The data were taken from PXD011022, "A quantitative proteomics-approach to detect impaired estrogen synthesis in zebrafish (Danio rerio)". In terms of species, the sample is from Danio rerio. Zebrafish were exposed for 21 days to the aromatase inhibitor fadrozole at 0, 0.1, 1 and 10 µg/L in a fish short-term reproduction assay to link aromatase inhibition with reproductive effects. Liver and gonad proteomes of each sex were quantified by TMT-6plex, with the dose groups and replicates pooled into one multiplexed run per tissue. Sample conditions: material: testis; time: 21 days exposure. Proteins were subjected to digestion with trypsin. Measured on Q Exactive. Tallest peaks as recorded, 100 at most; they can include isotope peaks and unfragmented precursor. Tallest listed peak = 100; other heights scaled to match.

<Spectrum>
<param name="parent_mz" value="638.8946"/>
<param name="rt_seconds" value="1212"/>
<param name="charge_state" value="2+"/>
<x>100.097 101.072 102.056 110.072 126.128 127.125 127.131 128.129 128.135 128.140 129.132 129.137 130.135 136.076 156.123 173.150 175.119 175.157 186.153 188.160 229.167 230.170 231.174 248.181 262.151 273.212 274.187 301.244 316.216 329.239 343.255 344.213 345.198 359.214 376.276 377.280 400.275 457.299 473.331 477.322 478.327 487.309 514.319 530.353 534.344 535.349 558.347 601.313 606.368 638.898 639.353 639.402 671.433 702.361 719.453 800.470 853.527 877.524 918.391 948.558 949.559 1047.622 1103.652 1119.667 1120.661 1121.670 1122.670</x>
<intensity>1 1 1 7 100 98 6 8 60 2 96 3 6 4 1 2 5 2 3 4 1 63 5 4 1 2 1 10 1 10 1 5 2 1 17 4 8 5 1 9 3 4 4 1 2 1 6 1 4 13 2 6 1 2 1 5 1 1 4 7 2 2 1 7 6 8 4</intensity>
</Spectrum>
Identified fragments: {"376.276": "y1 +K[TMT6plex]", "477.322": "y2 +T", "606.368": "y3 +E", "719.453": "y4 +L", "877.524": "y6 +GT", "948.558": "y7 +A", "329.239": "b1 +[TMT6plex]-V", "400.275": "b2 +A", "457.299": "b3 +G", "558.347": "b4 +T", "671.433": "b5 +L", "800.470": "b6 +E", "301.244": "a1", "530.353": "a4", "638.898": "parent^2", "102.056": "imm E", "230.170": "intact tag", "126.128": "reporter", "127.125": "reporter", "127.131": "reporter", "128.129": "reporter", "128.135": "reporter", "128.140": "reporter", "129.132": "reporter", "129.137": "reporter", "130.135": "reporter", "231.174": "intact tag+i", "377.280": "y1+i", "478.327": "y2+i", "639.402": "parent^2+i", "949.559": "y7+i"}
Peptide candidates:
* [TMT6plex]-VAGTLETK[TMT6plex], very strong
Modifications: a TMT 6/10/11-plex tag on the N-terminus and a TMT 6/10/11-plex tag on K8
Formula: C51[13C]8H103N11[15N]2O17
Mass error: -4.5 ppm
Bond coverage: 7 of 7
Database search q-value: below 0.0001
Taxon: Danio rerio
Precursor neutral mass: 1275.775 Da
Residues whose order the peaks leave open: none